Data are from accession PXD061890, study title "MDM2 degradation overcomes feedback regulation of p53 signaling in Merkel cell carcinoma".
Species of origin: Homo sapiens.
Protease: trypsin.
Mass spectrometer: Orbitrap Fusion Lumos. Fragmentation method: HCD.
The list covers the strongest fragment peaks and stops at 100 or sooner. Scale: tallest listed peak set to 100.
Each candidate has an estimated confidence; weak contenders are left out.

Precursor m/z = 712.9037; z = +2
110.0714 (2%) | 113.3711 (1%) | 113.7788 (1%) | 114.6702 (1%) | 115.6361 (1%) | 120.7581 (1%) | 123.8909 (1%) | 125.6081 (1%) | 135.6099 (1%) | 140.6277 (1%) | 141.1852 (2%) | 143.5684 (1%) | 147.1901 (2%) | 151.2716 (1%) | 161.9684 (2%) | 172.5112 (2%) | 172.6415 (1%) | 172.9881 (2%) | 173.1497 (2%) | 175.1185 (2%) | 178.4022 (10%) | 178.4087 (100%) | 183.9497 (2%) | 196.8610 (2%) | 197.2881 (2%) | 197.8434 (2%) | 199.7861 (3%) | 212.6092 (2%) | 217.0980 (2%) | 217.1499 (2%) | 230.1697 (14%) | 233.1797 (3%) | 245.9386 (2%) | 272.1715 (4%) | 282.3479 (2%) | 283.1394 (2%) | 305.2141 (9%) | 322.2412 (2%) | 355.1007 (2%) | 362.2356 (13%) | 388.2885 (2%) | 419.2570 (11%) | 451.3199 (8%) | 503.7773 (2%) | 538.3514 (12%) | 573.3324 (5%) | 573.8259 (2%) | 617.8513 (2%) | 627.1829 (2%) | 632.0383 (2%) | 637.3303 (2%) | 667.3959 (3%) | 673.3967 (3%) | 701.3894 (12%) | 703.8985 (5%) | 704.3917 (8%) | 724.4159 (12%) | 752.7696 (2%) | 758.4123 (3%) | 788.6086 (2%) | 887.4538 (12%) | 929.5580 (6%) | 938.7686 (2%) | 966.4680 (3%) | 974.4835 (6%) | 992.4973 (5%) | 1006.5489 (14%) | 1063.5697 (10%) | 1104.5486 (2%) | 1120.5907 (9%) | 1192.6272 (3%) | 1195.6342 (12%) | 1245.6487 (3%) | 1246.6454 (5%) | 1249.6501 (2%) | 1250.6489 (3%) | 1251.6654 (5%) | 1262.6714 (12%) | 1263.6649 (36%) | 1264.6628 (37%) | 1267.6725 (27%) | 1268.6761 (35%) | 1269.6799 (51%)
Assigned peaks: PGQ internal = 283.1394 | intact tag = 305.2141 | b1 = 362.2356 | b2 = 419.2570 | y1 = 451.3199 | y7²⁺ = 503.7773 | y2 = 538.3514 | b4 = 573.3324 | y3 = 667.3959 | a5 = 673.3967 | b5 = 701.3894 | precursor-H2O²⁺ = 703.8985 | precursor-NH3²⁺ = 704.3917 | y4 = 724.4159 | b6 = 758.4123 | b7 = 887.4538 | b8 = 974.4835 | y7 = 1006.5489 | y8 = 1063.5697
Hits:
1. (+304.21)-GGPGQGESK(+304.21) (prob. 99%)
Mods: a TMTpro tag on the N-terminus and a TMTpro tag on K9 | Monoisotopic mass: 1423.7916 Da | Precursor error: +0.8 ppm | Backbone bonds with an ion: 7 of 8 | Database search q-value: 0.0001 | Protein match: Alpha-2B adrenergic receptor (ADRA2B, P18089) | Protein positions: 211-219 | Taxon: Homo sapiens | Order not fixed by the main ion series: P3-G4